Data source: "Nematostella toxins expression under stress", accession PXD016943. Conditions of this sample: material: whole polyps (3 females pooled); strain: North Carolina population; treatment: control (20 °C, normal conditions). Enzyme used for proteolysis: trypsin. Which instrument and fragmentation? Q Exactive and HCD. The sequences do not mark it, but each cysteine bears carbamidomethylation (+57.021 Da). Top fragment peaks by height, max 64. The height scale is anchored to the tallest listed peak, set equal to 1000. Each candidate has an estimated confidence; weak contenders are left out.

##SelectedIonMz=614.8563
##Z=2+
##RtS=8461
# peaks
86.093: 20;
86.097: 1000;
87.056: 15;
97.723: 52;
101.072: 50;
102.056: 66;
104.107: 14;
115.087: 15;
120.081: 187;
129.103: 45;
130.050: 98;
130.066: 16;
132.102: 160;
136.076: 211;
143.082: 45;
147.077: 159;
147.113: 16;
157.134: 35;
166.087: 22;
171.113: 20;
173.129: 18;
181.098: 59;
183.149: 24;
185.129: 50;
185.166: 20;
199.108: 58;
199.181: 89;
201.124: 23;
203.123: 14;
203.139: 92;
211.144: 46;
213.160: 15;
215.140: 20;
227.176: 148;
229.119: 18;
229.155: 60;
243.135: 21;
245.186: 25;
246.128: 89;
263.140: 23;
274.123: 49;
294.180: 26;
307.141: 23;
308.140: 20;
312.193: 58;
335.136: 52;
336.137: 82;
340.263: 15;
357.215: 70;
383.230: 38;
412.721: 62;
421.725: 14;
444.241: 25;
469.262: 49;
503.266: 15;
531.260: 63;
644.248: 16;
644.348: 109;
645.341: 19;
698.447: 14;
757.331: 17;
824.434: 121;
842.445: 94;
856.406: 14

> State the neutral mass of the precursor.
1227.698 Da, the result of (m/z minus 1.00728) times 2.

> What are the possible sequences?
CITGVLPTLAAL, 0.99

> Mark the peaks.
86.097 [Imm-L/I], 132.102 [y1], 824.434 [b8-H2O], 644.348 [b6], 842.445 [b8], 203.139 [y2], 246.128 [a2], 357.215 [int. TLAA], 531.260 [b5], 181.098 [int. PT-H2O], 199.108 [int. PT], 312.193 [int. LPT], 185.129 [y2-H2O], 274.123 [b2], 211.144 [int. LP], 143.082 [int. AA], 383.230 [int. PTLA], 294.180 [int. LPT-H2O], 183.149 [int. LP-CO], 171.113 [int. PT-CO], 215.140 [int. IT], 185.166 [int. VL-CO], 213.160 [int. VL], 115.087 [int. AA-CO], 503.266 [a5], 698.447 [y7]

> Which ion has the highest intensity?
The peak at m/z 86.097 is the ion Imm-L/I, which here means the immonium ion of leucine or isoleucine.

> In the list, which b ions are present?
b2, b5, b6 and b8.